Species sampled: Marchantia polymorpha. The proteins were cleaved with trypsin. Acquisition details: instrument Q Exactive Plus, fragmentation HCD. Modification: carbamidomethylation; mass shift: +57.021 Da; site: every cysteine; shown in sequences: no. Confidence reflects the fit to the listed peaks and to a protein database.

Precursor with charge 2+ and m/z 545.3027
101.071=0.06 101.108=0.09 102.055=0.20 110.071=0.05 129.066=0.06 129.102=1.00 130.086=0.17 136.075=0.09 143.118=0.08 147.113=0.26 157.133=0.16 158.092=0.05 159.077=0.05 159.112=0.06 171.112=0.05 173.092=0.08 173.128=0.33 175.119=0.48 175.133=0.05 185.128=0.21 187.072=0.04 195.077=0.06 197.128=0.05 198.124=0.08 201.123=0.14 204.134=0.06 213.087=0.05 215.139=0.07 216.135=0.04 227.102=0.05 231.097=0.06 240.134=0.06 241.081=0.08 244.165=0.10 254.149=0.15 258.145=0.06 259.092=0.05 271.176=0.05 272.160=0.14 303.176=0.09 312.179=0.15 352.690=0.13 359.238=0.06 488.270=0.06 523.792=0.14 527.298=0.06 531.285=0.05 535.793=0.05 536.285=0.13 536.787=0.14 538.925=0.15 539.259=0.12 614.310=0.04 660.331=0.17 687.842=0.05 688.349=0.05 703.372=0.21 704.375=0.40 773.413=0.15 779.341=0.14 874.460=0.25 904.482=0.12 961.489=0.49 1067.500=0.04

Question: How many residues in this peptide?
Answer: Residue count: 9.

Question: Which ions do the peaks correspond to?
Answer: 175.12 is y1+ +R, 531.29 is y4+ +ELN, 660.33 is y5+ +E, 773.41 is y6+ +L, 874.46 is y7+ +T, 961.49 is y8+ +S, 216.14 is b2+ +KS, 688.35 is b6+, 158.09 is y1-NH3+, 198.12 is b2-H2O+, 101.11 is a1+, 536.29 is prec-H2O++, 536.79 is prec-NH3++, 102.06 is E immonium

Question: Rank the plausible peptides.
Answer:
* KSTLEELNR | 0.90

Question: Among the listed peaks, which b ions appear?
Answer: b2 and b6.

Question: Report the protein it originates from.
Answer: Coiled-coil domain-containing protein 86 (AXG93_1670s1110, A0A176WFT6), residues 101 to 109 (not unique: other genes encoding it, 1).

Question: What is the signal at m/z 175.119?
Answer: mz=175.119; ion=y1+; description=the last residue (R), charge 1+